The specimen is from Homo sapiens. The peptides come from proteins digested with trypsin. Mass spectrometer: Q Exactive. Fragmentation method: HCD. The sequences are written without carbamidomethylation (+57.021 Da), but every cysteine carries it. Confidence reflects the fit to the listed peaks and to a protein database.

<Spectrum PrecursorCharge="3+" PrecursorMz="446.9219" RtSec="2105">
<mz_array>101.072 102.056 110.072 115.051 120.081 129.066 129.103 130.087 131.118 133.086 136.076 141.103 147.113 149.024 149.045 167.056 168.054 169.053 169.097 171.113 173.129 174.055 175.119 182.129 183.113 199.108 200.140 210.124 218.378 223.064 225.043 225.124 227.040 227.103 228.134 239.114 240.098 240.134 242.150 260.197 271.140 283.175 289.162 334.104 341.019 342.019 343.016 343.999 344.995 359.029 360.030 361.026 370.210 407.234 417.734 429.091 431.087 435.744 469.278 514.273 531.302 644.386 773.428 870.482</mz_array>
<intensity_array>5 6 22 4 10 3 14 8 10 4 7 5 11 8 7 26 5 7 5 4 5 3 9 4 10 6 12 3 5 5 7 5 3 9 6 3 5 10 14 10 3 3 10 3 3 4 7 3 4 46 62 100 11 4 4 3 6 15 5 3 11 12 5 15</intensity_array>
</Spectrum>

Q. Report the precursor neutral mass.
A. Taking the proton mass 1.00728 off the m/z and then multiplying by 3 gives 1337.744 Da.

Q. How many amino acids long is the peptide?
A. Residue count: 10.

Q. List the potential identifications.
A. LQQVPELK[+114.0429]NR
Assignment confidence: 0.99
Other candidates: none close

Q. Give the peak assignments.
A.
m/z 175.119: y1
m/z 289.162: y2
m/z 531.302: y3
m/z 644.386: y4
m/z 773.428: y5
m/z 870.482: y6
m/z 435.744: y6 2+
m/z 242.150: b2
m/z 370.210: b3
m/z 469.278: b4
m/z 514.273: y3-NH3
m/z 225.124: b2-NH3
m/z 101.072: Imm-Q
m/z 102.056: Imm-E

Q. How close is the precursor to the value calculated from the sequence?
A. The calculated m/z comes out at 446.9211, for an error of +1.7 ppm.

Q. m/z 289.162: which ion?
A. m/z 289.162 = y2; the last 2 residues (NR), charge 1+.